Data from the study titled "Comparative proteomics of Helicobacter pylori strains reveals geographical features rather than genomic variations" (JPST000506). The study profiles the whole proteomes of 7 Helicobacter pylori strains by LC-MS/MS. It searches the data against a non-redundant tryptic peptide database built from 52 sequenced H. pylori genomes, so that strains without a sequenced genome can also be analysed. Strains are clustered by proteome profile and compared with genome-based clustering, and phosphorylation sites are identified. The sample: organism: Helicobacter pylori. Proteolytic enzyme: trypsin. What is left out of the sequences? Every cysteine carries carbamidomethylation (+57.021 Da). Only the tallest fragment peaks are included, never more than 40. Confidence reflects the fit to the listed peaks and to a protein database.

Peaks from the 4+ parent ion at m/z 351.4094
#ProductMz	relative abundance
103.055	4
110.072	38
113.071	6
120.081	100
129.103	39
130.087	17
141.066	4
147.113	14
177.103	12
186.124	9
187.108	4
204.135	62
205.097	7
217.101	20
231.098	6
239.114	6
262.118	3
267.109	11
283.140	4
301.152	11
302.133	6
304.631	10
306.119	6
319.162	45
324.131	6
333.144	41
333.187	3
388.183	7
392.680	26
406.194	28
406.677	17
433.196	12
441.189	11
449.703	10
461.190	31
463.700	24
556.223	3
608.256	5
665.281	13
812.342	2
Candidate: HEGHFGFNASN[Deamidated]GK
Estimated confidence: very strong
Modified residues: deamidation on N11
Elemental formula: C61H83N19O20
Precursor mass error: +1.6 ppm
Share of listed intensity explained: 87%
Backbone bonds with an ion: 11 of 12
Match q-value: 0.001
Protein match: Chaperonin GroEL (groEL, P42383)
Location: 469-481
Protein's organism: Helicobacter pylori
Precursor neutral mass: 1401.608 Da
Annotated peaks: y1 at 147.11, y2 at 204.14, y3 at 319.16, y4 at 406.19, b2 at 267.11, b3 at 324.13, b4 at 461.19, b4++ at 231.10, b5 at 608.26, b5++ at 304.63, b6 at 665.28, b6++ at 333.14, b7 at 812.34, b7++ at 406.68, b8++ at 463.70, y1-H2O at 129.10, y1-NH3 at 130.09, y2-H2O at 186.12, y2-NH3 at 187.11, y3-H2O at 301.15, y3-NH3 at 302.13, y4-H2O at 388.18, b3-H2O at 306.12, a2 at 239.11, a4 at 433.20, int FG-CO at 177.10, int FG at 205.10, int FN at 262.12, imm(H) at 110.07, imm(F) at 120.08